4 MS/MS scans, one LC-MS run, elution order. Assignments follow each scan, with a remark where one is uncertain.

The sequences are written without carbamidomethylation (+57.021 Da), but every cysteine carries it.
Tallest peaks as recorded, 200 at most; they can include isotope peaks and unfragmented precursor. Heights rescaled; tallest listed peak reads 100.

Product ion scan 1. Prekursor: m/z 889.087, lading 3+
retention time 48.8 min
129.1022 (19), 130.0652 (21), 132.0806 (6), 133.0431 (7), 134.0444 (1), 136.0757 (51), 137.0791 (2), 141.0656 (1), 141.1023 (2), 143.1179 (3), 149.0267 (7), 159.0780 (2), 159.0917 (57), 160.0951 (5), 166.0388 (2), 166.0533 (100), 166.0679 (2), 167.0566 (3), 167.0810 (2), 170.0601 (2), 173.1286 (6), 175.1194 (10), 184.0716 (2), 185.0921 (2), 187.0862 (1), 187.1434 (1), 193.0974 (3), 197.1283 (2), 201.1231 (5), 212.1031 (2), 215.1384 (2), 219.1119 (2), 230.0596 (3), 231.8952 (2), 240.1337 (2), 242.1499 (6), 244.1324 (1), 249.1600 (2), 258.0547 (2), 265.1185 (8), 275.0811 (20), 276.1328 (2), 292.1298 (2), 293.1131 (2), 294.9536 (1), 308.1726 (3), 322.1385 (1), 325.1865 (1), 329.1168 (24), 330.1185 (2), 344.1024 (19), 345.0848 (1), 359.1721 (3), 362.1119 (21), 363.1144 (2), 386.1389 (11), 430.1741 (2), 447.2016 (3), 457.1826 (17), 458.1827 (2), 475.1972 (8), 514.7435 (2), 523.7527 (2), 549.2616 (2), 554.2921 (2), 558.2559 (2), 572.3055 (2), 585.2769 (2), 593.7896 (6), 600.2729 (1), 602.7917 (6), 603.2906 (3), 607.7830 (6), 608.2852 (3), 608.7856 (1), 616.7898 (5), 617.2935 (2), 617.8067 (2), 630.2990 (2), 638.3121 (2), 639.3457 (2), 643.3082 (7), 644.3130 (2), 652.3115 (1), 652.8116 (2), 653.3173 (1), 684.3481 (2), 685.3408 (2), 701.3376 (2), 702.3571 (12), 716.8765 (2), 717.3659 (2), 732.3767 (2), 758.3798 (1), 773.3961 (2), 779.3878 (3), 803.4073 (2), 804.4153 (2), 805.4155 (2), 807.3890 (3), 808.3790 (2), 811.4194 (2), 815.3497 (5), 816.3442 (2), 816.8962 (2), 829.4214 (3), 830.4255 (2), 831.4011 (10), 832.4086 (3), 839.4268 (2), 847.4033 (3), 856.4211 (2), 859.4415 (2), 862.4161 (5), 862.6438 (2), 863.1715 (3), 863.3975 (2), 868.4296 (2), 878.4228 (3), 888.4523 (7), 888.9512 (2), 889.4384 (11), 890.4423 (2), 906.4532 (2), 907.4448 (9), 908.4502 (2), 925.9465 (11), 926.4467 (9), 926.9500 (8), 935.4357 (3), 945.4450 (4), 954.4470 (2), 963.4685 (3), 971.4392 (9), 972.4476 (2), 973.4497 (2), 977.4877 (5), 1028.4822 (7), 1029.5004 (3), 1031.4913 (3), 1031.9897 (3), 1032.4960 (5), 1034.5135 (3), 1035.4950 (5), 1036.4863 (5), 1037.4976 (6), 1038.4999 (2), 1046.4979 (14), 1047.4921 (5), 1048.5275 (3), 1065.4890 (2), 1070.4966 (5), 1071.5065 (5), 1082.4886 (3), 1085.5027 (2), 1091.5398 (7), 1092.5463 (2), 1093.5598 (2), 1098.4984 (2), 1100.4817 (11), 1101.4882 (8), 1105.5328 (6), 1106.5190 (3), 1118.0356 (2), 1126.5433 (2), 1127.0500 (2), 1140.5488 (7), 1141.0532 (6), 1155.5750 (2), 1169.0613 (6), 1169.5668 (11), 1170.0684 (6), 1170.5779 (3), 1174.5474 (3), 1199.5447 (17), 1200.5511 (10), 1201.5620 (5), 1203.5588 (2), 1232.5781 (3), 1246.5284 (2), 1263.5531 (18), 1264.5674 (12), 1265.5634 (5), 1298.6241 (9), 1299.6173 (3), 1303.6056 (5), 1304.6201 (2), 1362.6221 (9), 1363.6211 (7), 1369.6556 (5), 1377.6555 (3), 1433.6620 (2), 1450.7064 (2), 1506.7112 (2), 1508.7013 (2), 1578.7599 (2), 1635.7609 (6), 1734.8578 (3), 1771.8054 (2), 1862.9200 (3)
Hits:
1. CNSIKVEGGTWAVYERPNFAGYM[Oxidation] | confident, 99%
Calculated mass: 2664.2101 Da; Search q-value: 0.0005; Precursor neutral mass: 2664.239 Da; Peptide ends: one end was not made by the enzyme
Fragment matches: 133.0431 is a1; 134.0444 is a1 13C; 136.0757 is imm(Y); 137.0791 is imm(Y) 13C; 141.0656 is GT-H2O internal; 159.0780 is GT internal; 159.0917 is imm(W); 160.0951 is imm(W) 13C; 166.0533 is y1; 167.0566 is y1 13C; 173.1286 is SI-CO internal; 201.1231 is SI internal; 212.1031 is PN internal; 219.1119 is FA internal; 258.0547 is b2-NH3; 265.1185 is y2-CH4SO; 275.0811 is b2; 276.1328 is FAG internal; 292.1298 is AGY internal; 293.1131 is YE internal; 322.1385 is y3-CH4SO; 329.1168 is y2; 330.1185 is y2 13C; 344.1024 is b3-H2O; 345.0848 is b3-NH3; 359.1721 is TWA internal; 362.1119 is b3; 363.1144 is b3 13C; 386.1389 is y3; 447.2016 is a4; 457.1826 is y4; 458.1827 is y4 13C; 475.1972 is b4; 514.7435 is b10-H2O²⁺; 523.7527 is b10²⁺; 585.2769 is b5-H2O; 607.7830 is b11-H2O²⁺; 608.2852 is b11-H2O²⁺ 13C; 608.7856 is b11-H2O²⁺ 13C2; 616.7898 is b11²⁺; 617.2935 is b11²⁺ 13C; 643.3082 is b12-H2O²⁺; 652.3115 is b12²⁺; 652.8116 is b12²⁺ 13C; 653.3173 is b12²⁺ 13C2; 684.3481 is b6-H2O; 685.3408 is b6-NH3; 702.3571 is b6; 803.4073 is a7; 804.4153 is a7 13C; 815.3497 is y7; 831.4011 is b7; 832.4086 is b7 13C; 907.4448 is y8-CH4SO; 908.4502 is y8-CH4SO 13C; 925.9465 is b16²⁺; 926.4467 is b16²⁺ 13C; 926.9500 is b16²⁺ 13C2; 945.4450 is b9; 971.4392 is y8; 972.4476 is y8 13C; 973.4497 is y8 13C2; 1028.4822 is b10-H2O; 1031.4913 is b18²⁺; 1031.9897 is b18²⁺ 13C; 1032.4960 is b18²⁺ 13C2; 1036.4863 is y9-CH4SO; 1037.4976 is y9-CH4SO 13C; 1038.4999 is y9-CH4SO 13C2; 1046.4979 is b10; 1047.4921 is b10 13C; 1082.4886 is y9-H2O; 1100.4817 is y9; 1101.4882 is y9 13C; 1140.5488 is b20²⁺; 1141.0532 is b20²⁺ 13C; 1169.0613 is b21²⁺; 1169.5668 is b21²⁺ 13C; 1170.0684 is b21²⁺ 13C2; 1170.5779 is b21²⁺ 13C3; 1199.5447 is y10-CH4SO; 1200.5511 is y10-CH4SO 13C; 1201.5620 is y10-CH4SO 13C2; 1232.5781 is b11; 1246.5284 is y10-NH3; 1263.5531 is y10; 1264.5674 is y10 13C; 1265.5634 is y10 13C2; 1298.6241 is y11-CH4SO; 1299.6173 is y11-CH4SO 13C; 1303.6056 is b12; 1304.6201 is b12 13C; 1362.6221 is y11; 1363.6211 is y11 13C; 1369.6556 is y12-CH4SO; 1433.6620 is y12

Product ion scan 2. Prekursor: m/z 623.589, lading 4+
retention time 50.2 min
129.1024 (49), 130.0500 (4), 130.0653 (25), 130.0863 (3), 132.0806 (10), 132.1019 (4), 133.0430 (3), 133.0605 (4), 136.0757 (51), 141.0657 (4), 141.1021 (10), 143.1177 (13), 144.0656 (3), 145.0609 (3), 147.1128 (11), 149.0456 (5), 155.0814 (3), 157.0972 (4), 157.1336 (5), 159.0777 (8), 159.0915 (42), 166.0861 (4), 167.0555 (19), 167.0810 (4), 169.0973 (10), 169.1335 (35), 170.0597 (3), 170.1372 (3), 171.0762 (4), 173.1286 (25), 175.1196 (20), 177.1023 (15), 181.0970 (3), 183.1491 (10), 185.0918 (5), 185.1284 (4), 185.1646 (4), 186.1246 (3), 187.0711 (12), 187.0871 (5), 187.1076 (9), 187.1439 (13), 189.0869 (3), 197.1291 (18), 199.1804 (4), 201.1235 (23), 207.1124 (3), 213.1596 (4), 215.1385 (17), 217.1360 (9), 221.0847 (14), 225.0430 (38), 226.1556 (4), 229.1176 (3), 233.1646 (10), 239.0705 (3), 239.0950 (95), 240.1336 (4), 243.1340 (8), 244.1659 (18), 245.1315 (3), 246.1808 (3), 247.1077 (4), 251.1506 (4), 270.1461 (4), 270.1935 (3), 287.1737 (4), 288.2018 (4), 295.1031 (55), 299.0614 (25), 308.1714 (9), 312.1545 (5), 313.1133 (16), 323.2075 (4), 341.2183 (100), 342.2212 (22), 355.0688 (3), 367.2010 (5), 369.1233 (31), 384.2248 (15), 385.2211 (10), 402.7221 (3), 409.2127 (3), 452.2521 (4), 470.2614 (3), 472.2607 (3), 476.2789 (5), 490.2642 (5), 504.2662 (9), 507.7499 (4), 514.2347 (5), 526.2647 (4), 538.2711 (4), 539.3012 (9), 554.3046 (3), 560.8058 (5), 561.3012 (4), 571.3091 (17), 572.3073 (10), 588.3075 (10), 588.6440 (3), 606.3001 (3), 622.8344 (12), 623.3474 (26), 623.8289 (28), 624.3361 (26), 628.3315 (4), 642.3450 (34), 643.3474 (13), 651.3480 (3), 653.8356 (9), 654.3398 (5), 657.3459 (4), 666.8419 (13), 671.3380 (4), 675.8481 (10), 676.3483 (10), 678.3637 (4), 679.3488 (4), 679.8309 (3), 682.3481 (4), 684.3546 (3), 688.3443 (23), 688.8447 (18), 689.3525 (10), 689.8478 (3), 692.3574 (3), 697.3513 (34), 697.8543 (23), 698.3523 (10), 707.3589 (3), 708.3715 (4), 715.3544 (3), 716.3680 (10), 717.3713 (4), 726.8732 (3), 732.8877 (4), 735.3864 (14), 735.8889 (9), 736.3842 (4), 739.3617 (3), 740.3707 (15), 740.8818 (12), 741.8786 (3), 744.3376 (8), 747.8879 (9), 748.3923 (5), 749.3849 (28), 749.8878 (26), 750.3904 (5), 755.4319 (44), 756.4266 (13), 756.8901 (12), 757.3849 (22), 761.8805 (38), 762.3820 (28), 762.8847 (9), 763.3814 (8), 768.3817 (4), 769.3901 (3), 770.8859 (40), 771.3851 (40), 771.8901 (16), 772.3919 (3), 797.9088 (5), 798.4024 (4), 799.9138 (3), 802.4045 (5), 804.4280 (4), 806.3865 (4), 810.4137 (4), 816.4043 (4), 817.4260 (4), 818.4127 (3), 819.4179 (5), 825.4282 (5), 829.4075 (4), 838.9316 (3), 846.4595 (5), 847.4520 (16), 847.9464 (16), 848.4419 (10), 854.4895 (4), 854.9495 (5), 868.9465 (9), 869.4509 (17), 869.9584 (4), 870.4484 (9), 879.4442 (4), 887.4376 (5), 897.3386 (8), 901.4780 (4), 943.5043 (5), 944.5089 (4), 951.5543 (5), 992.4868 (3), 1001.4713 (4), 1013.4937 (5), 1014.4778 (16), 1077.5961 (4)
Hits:
1. LRDK[Carbamyl]QWHLEGSFPVLATEPPK | leaning, 65%
Precursor neutral mass: 2490.327 Da
Fragment matches: 129.1024 is y1-H2O; 130.0863 is y1-NH3; 147.1128 is y1; 159.0915 is imm(W); 226.1556 is y2-H2O; 244.1659 is y2; 270.1935 is b2; 323.2075 is y3-H2O; 341.2183 is y3; 342.2212 is y3 13C; 385.2211 is b3; 452.2521 is y4-H2O; 470.2614 is y4; 476.2789 is y9²⁺; 504.2662 is b7²⁺; 560.8058 is b8²⁺; 571.3091 is y5; 572.3073 is y5 13C; 642.3450 is y6; 643.3474 is y6 13C; 653.8356 is b10²⁺; 654.3398 is b10²⁺ 13C; 688.3443 is b11-H2O²⁺; 688.8447 is b11-H2O²⁺ 13C; 689.3525 is b11-H2O²⁺ 13C2; 689.8478 is b11-H2O²⁺ 13C3; 697.3513 is b11²⁺; 697.8543 is b11²⁺ 13C; 698.3523 is b11²⁺ 13C2; 755.4319 is y7; 761.8805 is b12-H2O²⁺; 762.3820 is b12-H2O²⁺ 13C; 762.8847 is b12-H2O²⁺ 13C2; 763.3814 is b12-H2O²⁺ 13C3; 770.8859 is b12²⁺; 771.3851 is b12²⁺ 13C; 771.8901 is b12²⁺ 13C2; 772.3919 is b12²⁺ 13C3; 810.4137 is b13-H2O²⁺; 819.4179 is b13²⁺; 868.9465 is b14²⁺; 869.4509 is b14²⁺ 13C; 869.9584 is b14²⁺ 13C2; 951.5543 is y9

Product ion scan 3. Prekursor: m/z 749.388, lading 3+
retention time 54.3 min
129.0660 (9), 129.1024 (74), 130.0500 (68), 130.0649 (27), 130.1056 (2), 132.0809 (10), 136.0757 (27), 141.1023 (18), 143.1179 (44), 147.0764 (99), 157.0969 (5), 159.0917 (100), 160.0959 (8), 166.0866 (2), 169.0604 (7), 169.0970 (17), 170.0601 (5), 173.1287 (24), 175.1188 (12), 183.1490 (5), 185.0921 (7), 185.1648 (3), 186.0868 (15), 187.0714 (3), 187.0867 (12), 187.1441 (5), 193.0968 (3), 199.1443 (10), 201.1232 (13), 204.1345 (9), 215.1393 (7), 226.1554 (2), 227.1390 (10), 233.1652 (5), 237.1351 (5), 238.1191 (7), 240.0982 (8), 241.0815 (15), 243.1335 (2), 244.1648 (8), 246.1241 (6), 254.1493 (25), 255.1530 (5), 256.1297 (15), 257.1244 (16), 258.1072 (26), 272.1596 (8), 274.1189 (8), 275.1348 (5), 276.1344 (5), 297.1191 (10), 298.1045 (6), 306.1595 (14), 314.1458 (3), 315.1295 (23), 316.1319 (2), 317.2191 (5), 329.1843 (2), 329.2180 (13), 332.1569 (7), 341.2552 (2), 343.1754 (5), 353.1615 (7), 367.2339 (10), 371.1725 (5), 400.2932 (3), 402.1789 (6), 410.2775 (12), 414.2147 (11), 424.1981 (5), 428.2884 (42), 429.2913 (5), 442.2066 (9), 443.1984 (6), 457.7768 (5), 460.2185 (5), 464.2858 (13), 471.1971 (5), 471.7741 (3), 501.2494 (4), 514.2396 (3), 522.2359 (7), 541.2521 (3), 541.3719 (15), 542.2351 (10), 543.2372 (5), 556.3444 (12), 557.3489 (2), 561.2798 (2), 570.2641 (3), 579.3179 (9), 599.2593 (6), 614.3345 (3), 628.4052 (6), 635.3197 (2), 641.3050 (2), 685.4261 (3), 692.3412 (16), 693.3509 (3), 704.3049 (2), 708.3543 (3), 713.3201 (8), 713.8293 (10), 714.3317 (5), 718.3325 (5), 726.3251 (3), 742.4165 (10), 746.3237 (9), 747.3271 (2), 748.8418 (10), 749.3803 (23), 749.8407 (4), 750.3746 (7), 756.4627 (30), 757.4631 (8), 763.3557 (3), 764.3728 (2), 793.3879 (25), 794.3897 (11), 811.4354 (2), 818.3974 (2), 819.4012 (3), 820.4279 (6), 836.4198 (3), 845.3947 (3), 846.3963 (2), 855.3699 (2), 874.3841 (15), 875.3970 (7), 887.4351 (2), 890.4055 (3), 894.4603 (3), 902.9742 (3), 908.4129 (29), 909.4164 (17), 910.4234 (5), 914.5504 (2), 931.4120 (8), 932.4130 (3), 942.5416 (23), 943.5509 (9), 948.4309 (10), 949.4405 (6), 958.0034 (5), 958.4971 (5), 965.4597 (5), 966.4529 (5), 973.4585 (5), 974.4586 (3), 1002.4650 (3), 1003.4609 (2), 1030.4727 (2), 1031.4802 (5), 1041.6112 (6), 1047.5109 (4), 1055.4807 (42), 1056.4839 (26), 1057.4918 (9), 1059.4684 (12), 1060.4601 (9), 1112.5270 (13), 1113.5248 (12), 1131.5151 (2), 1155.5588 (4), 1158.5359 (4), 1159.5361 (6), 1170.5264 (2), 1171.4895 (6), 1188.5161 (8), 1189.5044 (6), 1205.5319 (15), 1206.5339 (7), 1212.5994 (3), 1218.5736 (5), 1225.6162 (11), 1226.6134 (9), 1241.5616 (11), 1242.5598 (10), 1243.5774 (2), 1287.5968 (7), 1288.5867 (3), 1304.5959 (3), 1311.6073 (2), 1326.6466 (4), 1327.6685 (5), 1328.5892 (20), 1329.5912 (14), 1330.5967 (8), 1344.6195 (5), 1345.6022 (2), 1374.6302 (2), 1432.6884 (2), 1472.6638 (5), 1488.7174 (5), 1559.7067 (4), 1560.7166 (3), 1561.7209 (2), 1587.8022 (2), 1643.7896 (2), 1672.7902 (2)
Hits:
1. SLKVLSGAWVGFEHAGFQGQQ | confident, 99%
Calculated mass: 2245.1280 Da; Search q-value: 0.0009; Precursor neutral mass: 2245.142 Da; Peptide ends: one end was not made by the enzyme
Fragment matches: 129.0660 is y1-H2O; 130.0500 is y1-NH3; 147.0764 is y1; 159.0917 is imm(W); 160.0959 is imm(W) 13C; 173.1287 is a2; 201.1232 is b2; 257.1244 is y2-H2O; 258.1072 is y2-NH3; 275.1348 is y2; 276.1344 is AGF internal; 314.1458 is y3-H2O; 315.1295 is y3-NH3; 316.1319 is y3-NH3 13C; 329.1843 is LSGA internal; 329.2180 is b3; 332.1569 is y3; 341.2552 is LKV internal; 343.1754 is WVG internal; 400.2932 is a4; 402.1789 is SGAW internal; 410.2775 is b4-H2O; 414.2147 is GAWV internal; 428.2884 is b4; 429.2913 is b4 13C; 442.2066 is y4-H2O; 460.2185 is y4; 471.1971 is GFEH internal; 471.7741 is b9²⁺; 541.3719 is b5; 628.4052 is b6; 685.4261 is b7; 749.3803 is precursor³⁺; 756.4627 is b8; 757.4631 is b8 13C; 811.4354 is b16-H2O²⁺; 820.4279 is b16²⁺; 855.3699 is y8-NH3; 914.5504 is a9; 942.5416 is b9; 943.5509 is b9 13C; 958.0034 is b18²⁺; 958.4971 is b18²⁺ 13C; 1041.6112 is b10; 1188.5161 is y11-NH3; 1205.5319 is y11; 1206.5339 is y11 13C; 1304.5959 is y12; 1472.6638 is y13-H2O

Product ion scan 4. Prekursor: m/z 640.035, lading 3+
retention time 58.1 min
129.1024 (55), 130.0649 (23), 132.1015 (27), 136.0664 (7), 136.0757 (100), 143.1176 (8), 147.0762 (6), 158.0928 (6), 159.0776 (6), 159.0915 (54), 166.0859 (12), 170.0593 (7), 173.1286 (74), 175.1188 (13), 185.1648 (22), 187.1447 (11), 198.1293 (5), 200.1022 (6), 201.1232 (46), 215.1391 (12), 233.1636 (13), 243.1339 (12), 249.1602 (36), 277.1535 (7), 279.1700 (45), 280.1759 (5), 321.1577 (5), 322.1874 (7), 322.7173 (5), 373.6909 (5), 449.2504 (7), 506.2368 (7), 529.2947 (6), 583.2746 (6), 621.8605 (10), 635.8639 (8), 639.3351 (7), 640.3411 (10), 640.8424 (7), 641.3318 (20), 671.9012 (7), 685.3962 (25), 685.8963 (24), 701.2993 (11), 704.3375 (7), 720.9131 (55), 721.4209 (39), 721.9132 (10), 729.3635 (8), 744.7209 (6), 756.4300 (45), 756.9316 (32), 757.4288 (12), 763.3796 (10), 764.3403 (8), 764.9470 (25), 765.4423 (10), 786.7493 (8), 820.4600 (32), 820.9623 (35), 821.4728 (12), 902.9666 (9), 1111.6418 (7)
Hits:
1. KGETIFVERPLVAAQFL | confident, 99%
Calculated mass: 1917.0724 Da; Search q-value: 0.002; Precursor neutral mass: 1917.083 Da; Peptide ends: one end was not made by the enzyme
Fragment matches: 132.1015 is y1; 279.1700 is y2; 280.1759 is y2 13C; 529.2947 is b5; 621.8605 is y11²⁺; 635.8639 is b11²⁺; 685.3962 is b12²⁺; 685.8963 is b12²⁺ 13C; 720.9131 is b13²⁺; 721.4209 is b13²⁺ 13C; 756.4300 is b14²⁺; 756.9316 is b14²⁺ 13C; 757.4288 is b14²⁺ 13C2; 820.4600 is b15²⁺; 820.9623 is b15²⁺ 13C

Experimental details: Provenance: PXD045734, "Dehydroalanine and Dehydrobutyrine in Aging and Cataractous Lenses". Derived from Homo sapiens. Experimental condition: material: lens fiber cells; extract: urea-insoluble fraction; lens region: outer nucleus. Proteolysis: trypsin. The instrument was Q Exactive, and the fragmentation method was HCD.